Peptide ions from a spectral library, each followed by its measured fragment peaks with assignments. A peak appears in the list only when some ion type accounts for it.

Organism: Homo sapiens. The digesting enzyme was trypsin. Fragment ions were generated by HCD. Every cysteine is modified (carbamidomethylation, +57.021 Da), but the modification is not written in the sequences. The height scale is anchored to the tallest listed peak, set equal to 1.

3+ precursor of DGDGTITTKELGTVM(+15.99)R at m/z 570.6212
145.061 Th, 0.44 <a_2>;
173.056 Th, 0.73 <b_2>;
173.129 Th, 0.12 <internal TV-CO>;
175.120 Th, 0.10 <y_1>;
183.113 Th, 0.12 <internal TV-H2O>;
201.124 Th, 0.09 <internal TV>;
203.103 Th, 0.11 <internal TT>;
215.140 Th, 0.14 <internal TI>;
230.151 Th, 0.09 <internal TK>;
270.073 Th, 0.08 <b_3-H2O>;
288.084 Th, 0.16 <b_3>;
322.155 Th, 0.08 <y_2>;
327.093 Th, 0.10 <b_4-H2O>;
428.143 Th, 0.35 <b_5-H2O>;
475.264 Th, 0.12 <y_8^2+>;
515.294 Th, 0.62 <y_5-CH4SO>;
525.789 Th, 0.14 <y_9^2+>;
541.227 Th, 0.11 <b_6-H2O>;
576.310 Th, 0.55 <y_10^2+>;
579.293 Th, 1.00 <y_5>;
623.846 Th, 0.14 <y_11-H2O^2+>;
632.852 Th, 0.46 <y_11^2+>;
683.376 Th, 0.17 <y_12^2+>;
692.378 Th, 0.47 <y_6>;
702.880 Th, 0.16 <y_13-H2O^2+>;
711.885 Th, 0.41 <y_13^2+>;
757.421 Th, 0.14 <y_7-CH4SO>;
769.399 Th, 0.27 <y_14^2+>;
769.907 Th, 0.42 <y_14^2+ 13C>;
821.425 Th, 0.29 <y_7>;
1018.479 Th, 0.29 <b_10>;
1050.566 Th, 0.10 <y_9>
Match confidence: 99%

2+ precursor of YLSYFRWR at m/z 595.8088
112.087 Th, 0.03 <immonium R-NH3>;
120.081 Th, 0.06 <immonium F>;
136.076 Th, 1.00 <immonium Y>;
158.093 Th, 0.02 <y_1-NH3>;
159.091 Th, 0.03 <immonium W>;
175.119 Th, 0.24 <y_1>;
201.123 Th, 0.03 <internal LS>;
223.108 Th, 0.06 <internal SY-CO>;
249.160 Th, 0.67 <a_2>;
251.103 Th, 0.03 <internal SY>;
277.155 Th, 0.18 <b_2>;
332.688 Th, 0.02 <y_4^2+>;
344.171 Th, 0.04 <y_2-NH3>;
346.174 Th, 0.06 <b_3-H2O>;
361.198 Th, 0.11 <y_2>;
364.187 Th, 0.07 <b_3>;
414.219 Th, 0.05 <y_5^2+>;
457.734 Th, 0.14 <y_6^2+>;
500.275 Th, 0.05 <y_3-NH3>;
514.278 Th, 0.14 <y_7^2+>;
554.274 Th, 0.04 <internal SYFR>;
586.804 Th, 0.12 <precursor-H2O^2+>;
647.341 Th, 0.15 <y_4-NH3>;
664.365 Th, 0.04 <y_4>;
810.405 Th, 0.15 <y_5-NH3>;
827.434 Th, 0.05 <y_5>;
830.418 Th, 0.13 <b_6>;
896.448 Th, 0.04 <y_6-H2O>;
897.435 Th, 0.77 <y_6-NH3>;
914.461 Th, 0.20 <y_6>;
988.509 Th, 0.07 <a_7>;
1010.518 Th, 0.19 <y_7-NH3>;
1016.496 Th, 0.04 <b_7>;
1027.536 Th, 0.03 <y_7>
Match confidence: 99%

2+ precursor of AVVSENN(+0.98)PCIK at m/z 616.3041
129.103 Th, 0.13 <y_1-H2O>;
130.086 Th, 0.09 <y_1-NH3>;
143.118 Th, 0.86 <a_2>;
147.113 Th, 0.17 <y_1>;
159.112 Th, 0.07 <internal VS-CO>;
171.113 Th, 0.79 <b_2>;
171.149 Th, 0.03 <internal VV-CO>;
187.108 Th, 0.12 <internal VS>;
199.144 Th, 0.02 <internal VV>;
217.081 Th, 0.03 <internal SE>;
270.182 Th, 0.17 <b_3>;
339.202 Th, 0.02 <b_4-H2O>;
357.212 Th, 0.04 <b_4>;
517.277 Th, 0.08 <y_4>;
522.247 Th, 0.03 <y_9-H2O^2+>;
531.247 Th, 0.03 <y_9^2+>;
531.751 Th, 0.04 <y_9^2+ 13C>;
632.307 Th, 0.07 <y_5>;
746.353 Th, 0.23 <y_6>;
857.380 Th, 0.06 <y_7-H2O>;
875.395 Th, 0.27 <y_7>;
962.426 Th, 1.00 <y_8>;
1044.461 Th, 0.07 <y_9-NH3>;
1061.497 Th, 0.59 <y_9>
Match confidence: 95%

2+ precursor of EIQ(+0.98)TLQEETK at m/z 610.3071
129.103 Th, 0.12 <y_1-H2O>;
130.087 Th, 0.05 <y_1-NH3>;
147.113 Th, 0.14 <y_1>;
213.087 Th, 0.17 <internal Q(+0.98)T-H2O>;
215.139 Th, 1.00 <a_2>;
225.124 Th, 0.31 <b_2-H2O>;
231.098 Th, 0.05 <internal Q(+0.98)T>;
242.150 Th, 0.05 <internal LQ>;
243.134 Th, 0.18 <b_2>;
248.161 Th, 0.21 <y_2>;
258.108 Th, 0.03 <internal QE>;
354.166 Th, 0.15 <b_3-H2O>;
359.191 Th, 0.13 <y_3-H2O>;
372.175 Th, 0.03 <b_3>;
377.203 Th, 0.14 <y_3>;
387.150 Th, 0.05 <internal QEE>;
455.212 Th, 0.20 <b_4-H2O>;
473.227 Th, 0.04 <b_4>;
488.235 Th, 0.10 <y_4-H2O>;
506.246 Th, 0.32 <y_4>;
616.299 Th, 0.16 <y_5-H2O>;
617.279 Th, 0.25 <y_5-NH3>;
634.305 Th, 0.58 <y_5>;
747.390 Th, 0.51 <y_6>;
830.421 Th, 0.03 <y_7-H2O>;
848.437 Th, 0.77 <y_7>;
959.471 Th, 0.20 <y_8-H2O>;
977.477 Th, 0.75 <y_8>
Match confidence: 99%